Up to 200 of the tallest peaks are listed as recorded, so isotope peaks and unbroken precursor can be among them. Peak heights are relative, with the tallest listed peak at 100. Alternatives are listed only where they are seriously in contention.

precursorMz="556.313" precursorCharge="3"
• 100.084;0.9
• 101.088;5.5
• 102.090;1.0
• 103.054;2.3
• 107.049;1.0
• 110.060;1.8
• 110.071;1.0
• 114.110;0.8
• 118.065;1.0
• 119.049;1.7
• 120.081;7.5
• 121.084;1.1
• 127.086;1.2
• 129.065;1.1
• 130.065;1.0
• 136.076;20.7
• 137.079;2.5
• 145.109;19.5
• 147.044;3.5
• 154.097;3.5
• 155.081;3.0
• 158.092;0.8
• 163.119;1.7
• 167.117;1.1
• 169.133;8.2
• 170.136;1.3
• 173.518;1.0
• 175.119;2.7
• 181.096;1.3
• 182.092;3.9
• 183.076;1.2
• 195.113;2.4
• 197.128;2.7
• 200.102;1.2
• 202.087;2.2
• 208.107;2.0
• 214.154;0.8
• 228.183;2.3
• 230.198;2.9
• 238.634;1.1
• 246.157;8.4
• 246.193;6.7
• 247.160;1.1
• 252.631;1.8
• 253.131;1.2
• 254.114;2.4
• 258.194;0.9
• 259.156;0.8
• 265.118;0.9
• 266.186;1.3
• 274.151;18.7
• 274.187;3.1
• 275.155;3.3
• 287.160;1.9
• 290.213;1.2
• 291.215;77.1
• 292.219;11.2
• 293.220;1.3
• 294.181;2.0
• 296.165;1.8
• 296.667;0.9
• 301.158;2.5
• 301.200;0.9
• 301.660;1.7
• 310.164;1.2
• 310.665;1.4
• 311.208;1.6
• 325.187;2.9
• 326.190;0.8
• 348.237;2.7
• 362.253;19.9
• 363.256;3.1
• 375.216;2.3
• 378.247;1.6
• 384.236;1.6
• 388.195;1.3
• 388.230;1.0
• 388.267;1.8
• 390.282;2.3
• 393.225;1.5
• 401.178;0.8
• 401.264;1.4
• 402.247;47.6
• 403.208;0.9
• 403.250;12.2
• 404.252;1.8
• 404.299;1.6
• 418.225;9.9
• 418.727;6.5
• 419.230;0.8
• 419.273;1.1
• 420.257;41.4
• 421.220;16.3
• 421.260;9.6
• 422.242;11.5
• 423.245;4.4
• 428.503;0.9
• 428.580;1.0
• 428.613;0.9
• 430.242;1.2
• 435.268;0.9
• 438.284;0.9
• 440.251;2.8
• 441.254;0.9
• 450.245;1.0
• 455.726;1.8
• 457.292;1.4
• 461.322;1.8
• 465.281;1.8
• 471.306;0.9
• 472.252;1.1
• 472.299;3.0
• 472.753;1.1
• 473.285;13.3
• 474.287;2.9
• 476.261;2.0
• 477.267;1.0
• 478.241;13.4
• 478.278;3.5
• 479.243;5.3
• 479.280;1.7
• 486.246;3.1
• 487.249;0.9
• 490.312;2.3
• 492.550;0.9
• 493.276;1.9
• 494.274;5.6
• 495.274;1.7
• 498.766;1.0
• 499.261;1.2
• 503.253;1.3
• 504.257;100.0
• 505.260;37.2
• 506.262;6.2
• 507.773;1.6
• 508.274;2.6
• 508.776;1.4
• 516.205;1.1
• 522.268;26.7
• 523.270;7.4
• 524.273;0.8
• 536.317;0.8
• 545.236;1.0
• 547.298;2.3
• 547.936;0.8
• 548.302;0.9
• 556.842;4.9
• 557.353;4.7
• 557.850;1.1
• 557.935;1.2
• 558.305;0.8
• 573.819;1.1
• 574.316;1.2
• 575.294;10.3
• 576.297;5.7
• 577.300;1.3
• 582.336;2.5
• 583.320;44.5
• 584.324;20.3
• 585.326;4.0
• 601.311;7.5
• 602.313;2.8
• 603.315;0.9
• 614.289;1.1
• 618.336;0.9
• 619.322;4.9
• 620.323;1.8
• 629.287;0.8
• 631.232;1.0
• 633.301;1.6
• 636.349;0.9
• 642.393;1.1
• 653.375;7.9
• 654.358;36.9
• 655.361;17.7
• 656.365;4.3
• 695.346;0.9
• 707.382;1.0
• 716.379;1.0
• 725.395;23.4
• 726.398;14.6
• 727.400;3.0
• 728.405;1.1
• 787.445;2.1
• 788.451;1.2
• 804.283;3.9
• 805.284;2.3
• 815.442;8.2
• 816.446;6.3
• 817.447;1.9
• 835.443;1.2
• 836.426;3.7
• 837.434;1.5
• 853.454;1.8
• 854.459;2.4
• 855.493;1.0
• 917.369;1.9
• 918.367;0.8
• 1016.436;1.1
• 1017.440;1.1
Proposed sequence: [+144.1021]-EFTPPVQAAYQK[+144.1021]
Probability: 0.90
PTMs: an iTRAQ 4-plex tag on the N-terminus and an iTRAQ 4-plex tag on K12 | Formula: C72[13C]6H119N17[15N]2O21 | Calculated mass: 1665.8970 Da | Matched intensity: 53% | Cleavages seen: 10 of 11 | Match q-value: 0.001 | Protein: Hemoglobin subunit beta (HBB, P68871) | Position in protein: 122-133 | Observed mass: 1665.917 Da | Stretches of unproven order: Q7-A8
Matched peaks:
504.257	b3-18
291.215	y1
402.247	y2-17
505.260	b3-18 isotope
522.268	b3
136.076	immonium Y
145.109	cleaved tag
274.151	b1
421.220	b2
403.250	y2-17 isotope
422.242	int PPVQ
292.219	y1 isotope
418.225	y6-17^2+
246.157	a1
169.133	int PV-28
815.442	b6
653.375	y4
601.311	b4-18
120.081	immonium F
523.270	b3 isotope
418.727	y6-17^2+ isotope
816.446	b6 isotope
506.262	b3-18 2nd isotope
494.274	a3
619.322	b4
423.245	int PPVQ isotope
275.155	b1 isotope
274.187	y1-17
325.187	int PVQ
602.313	b4-18 isotope
197.128	int PV
582.336	y3
137.079	immonium Y isotope
195.113	int PP
787.445	a6
294.181	int PPV
493.276	int PPVQA
817.447	b6 2nd isotope
620.323	b4 isotope
404.252	y2-17 2nd isotope
495.274	a3 isotope
393.225	a2
401.264	y2-18
170.136	int PV-28 isotope
293.220	y1 2nd isotope
200.102	int QA
835.443	y6-17
788.451	a6 isotope
419.273	y2
247.160	a1 isotope
167.117	int PP-28
121.084	immonium F isotope
707.382	y5-17
716.379	b5
636.349	y4-17
603.315	b4-18 2nd isotope
403.208	b2-18
524.273	b3 2nd isotope
326.190	int PVQ isotope
114.110	reporter
419.230	y6-17^2+ 2nd isotope

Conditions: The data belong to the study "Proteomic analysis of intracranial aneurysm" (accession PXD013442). Sample species: Homo sapiens. Experimental condition: material: brain vessel tissue; groups in itraq mix: control and three intracranial aneurysm subgroups (pooled). The proteins underwent trypsin digestion. Spectra were recorded on LTQ Orbitrap using HCD fragmentation.